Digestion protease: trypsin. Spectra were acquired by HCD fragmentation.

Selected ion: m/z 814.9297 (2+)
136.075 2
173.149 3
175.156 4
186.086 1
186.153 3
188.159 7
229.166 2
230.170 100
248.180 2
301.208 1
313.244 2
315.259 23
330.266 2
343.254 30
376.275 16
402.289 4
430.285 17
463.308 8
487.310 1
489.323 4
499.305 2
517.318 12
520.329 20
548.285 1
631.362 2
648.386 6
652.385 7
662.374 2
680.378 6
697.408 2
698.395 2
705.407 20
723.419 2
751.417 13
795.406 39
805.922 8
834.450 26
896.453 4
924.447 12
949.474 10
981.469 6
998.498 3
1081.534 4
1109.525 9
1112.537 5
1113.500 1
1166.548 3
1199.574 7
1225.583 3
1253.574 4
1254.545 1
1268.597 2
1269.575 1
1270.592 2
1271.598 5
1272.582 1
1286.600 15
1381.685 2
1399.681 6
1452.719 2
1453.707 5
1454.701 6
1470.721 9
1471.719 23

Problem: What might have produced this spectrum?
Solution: (tmt)-LSSYDEGQGSK(tmt)
Assignment confidence: very high

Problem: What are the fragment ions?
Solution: 136.075 [immonium Y], 186.086 [internal GQ], 230.170 [cleaved tag], 315.259 [a1], 343.254 [b1], 376.275 [y1], 402.289 [a2], 430.285 [b2], 463.308 [y2], 489.323 [a3], 499.305 [b3-H2O], 517.318 [b3], 520.329 [y3], 631.362 [y4-NH3], 648.386 [y4], 652.385 [a4], 662.374 [b4-H2O], 680.378 [b4], 705.407 [y5], 795.406 [b5], 805.922 [precursor-H2O++], 834.450 [y6], 896.453 [a6], 924.447 [b6], 949.474 [y7], 981.469 [b7], 1081.534 [a8], 1109.525 [b8], 1112.537 [y8], 1166.548 [b9], 1199.574 [y9], 1225.583 [a10], 1253.574 [b10], 1268.597 [y10-H2O], 1269.575 [y10-NH3], 1286.600 [y10]

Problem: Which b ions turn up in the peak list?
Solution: b1, b2, b3, b4, b5, b6, b7, b8, b9 and b10.